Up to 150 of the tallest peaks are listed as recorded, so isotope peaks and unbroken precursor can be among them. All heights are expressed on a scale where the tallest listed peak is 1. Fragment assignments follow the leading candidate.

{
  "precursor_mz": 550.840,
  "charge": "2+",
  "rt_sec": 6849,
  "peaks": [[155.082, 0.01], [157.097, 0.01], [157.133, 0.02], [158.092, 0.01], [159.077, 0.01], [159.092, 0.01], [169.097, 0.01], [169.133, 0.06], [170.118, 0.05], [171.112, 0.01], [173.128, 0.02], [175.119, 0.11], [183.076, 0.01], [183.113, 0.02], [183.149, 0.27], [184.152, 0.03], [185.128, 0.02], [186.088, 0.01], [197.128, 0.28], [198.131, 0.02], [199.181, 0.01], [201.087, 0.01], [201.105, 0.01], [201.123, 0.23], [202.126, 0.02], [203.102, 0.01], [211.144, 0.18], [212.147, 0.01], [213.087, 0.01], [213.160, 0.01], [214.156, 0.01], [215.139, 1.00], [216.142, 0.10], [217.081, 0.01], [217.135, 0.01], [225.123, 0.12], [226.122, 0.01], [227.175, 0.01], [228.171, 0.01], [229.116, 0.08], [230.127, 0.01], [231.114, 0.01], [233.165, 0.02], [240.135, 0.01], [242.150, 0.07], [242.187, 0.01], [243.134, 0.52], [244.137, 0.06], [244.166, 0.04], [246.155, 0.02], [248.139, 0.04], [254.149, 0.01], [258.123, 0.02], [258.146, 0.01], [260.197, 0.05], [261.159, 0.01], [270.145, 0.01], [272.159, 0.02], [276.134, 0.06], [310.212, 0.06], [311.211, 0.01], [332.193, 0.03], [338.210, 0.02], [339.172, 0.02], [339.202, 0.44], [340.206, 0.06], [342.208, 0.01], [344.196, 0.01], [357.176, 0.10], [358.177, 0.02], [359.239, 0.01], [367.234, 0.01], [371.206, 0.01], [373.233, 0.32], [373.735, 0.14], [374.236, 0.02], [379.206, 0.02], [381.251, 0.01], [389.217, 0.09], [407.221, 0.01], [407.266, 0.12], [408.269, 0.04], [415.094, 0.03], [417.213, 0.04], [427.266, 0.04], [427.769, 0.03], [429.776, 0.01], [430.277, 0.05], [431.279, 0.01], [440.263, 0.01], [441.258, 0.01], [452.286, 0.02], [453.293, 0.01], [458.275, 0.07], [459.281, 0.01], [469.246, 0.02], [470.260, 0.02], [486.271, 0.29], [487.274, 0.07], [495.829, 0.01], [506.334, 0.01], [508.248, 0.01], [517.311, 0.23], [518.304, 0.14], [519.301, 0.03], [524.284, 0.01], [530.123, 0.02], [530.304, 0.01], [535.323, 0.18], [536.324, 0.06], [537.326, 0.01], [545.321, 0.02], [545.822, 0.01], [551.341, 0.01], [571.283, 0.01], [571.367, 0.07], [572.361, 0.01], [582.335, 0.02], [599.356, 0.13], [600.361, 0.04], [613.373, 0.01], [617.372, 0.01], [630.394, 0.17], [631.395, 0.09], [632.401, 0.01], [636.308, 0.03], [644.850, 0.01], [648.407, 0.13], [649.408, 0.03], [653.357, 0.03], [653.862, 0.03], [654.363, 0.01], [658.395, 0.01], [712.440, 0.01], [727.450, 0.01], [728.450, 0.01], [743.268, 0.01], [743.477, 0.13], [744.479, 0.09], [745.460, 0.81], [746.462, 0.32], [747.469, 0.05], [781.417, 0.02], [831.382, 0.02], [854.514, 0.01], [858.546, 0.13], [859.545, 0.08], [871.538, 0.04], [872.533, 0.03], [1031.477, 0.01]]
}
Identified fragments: IP-CO internal at 183.149, IP-CO internal 13C at 184.152, II-CO internal at 199.181, IP internal at 211.144, IP internal 13C at 212.147, IQ-CO internal at 214.156, a2 at 215.139, a2 13C at 216.142, b2-H2O at 225.123, II internal at 227.175, FL-CO internal at 233.165, IQ internal at 242.150, y2-H2O at 242.187, b2 at 243.134, b2 13C at 244.137, QF-CO internal at 248.139, y2 at 260.197, FL internal at 261.159, QF internal at 276.134, b3-H2O at 338.210, PIQ internal at 339.202, PIQ internal 13C at 340.206, y6(2+) at 373.233, y6(2+) 13C at 373.735, y6(2+) 13C2 at 374.236, IQF internal at 389.217, y3 at 407.266, y3 13C at 408.269, y7(2+) at 429.776, IPIQ internal at 452.286, IPIQ internal 13C at 453.293, PIQF internal at 486.271, PIQF internal 13C at 487.274, y4-H2O at 517.311, y4 at 535.323, y4 13C at 536.324, y4 13C2 at 537.326, PIQFL internal at 599.356, PIQFL internal 13C at 600.361, y5 at 648.407, y5 13C at 649.408, y6 at 745.460, y6 13C at 746.462, y6 13C2 at 747.469, y7 at 858.546, y7 13C at 859.545
Top candidate: EIIPIQFLK
Estimated confidence: 0.99
Formula: C54H89N11O13 | Monoisotopic mass: 1099.6641 Da | Explained intensity: 67% | Bonds covered: 6 of 8 | Source protein: Saccharopine dehydrogenase (SPO0601, Q5LVU4)

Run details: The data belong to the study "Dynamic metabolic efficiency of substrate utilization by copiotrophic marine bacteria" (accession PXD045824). Species in the dataset: Alteromonas macleodii and Ruegeria pomeroyi DSS-3. Sample conditions: strain: DSS-3; material: cells; medium: acetate. Proteolytic enzyme: trypsin. Instrument used: Orbitrap Fusion.